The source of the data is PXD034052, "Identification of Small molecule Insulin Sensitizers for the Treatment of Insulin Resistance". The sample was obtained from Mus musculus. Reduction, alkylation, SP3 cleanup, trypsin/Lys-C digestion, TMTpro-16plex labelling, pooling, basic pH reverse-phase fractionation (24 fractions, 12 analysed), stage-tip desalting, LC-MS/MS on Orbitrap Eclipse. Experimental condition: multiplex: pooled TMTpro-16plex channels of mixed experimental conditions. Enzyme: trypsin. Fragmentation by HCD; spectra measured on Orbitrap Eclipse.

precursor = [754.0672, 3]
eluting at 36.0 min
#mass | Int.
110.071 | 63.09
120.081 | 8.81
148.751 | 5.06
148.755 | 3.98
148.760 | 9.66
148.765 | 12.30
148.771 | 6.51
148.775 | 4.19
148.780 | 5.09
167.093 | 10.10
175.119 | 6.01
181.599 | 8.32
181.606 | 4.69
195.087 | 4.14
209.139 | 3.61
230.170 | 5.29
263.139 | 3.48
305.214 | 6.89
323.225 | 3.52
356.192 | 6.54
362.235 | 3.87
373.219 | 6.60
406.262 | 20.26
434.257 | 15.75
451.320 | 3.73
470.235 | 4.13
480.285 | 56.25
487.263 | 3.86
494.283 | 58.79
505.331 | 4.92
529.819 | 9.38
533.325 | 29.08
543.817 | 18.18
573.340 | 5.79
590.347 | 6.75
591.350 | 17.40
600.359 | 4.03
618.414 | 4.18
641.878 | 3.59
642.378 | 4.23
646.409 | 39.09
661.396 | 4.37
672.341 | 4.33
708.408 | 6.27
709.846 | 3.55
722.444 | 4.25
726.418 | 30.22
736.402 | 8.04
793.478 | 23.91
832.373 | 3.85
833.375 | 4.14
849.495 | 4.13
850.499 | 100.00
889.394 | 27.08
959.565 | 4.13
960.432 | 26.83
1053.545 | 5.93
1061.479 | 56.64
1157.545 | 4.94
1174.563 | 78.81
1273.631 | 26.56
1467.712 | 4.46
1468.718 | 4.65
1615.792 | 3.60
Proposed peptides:
- [+304.2071]-EVIFGHVLTAGC[+57.0215]GQNPTR (0.99)
Modifications: a TMTpro tag on the N-terminus and carbamidomethylation on C12
Molecular formula: C92[13C]7H159N27[15N]2O29S
Order not fixed by the main ion series: G13-Q14, P16-T17
Annotated peaks: 110.071 [imm. H], 120.081 [imm. F], 167.093 [int GH-CO], 175.119 [y1], 195.087 [int GH], 305.214 [tag ion], 356.192 [y3-NH3], 373.219 [y3], 406.262 [a1], 434.257 [b1], 470.235 [y4-NH3], 487.263 [y4], 494.283 [b6(2+)], 505.331 [a2], 533.325 [b2], 543.817 [b7(2+)], 591.350 [b8-H2O(2+)], 600.359 [b8(2+)], 618.414 [a3], 641.878 [b9-H2O(2+)], 642.378 [b9-H2O(2+) isotope], 646.409 [b3], 672.341 [y6], 793.478 [b4], 832.373 [y7], 833.375 [y7 isotope], 850.499 [b5], 889.394 [y8], 960.432 [y9], 1061.479 [y10], 1157.545 [y11-NH3], 1174.563 [y11], 1273.631 [y12], 1467.712 [y14], 1468.718 [y14 isotope]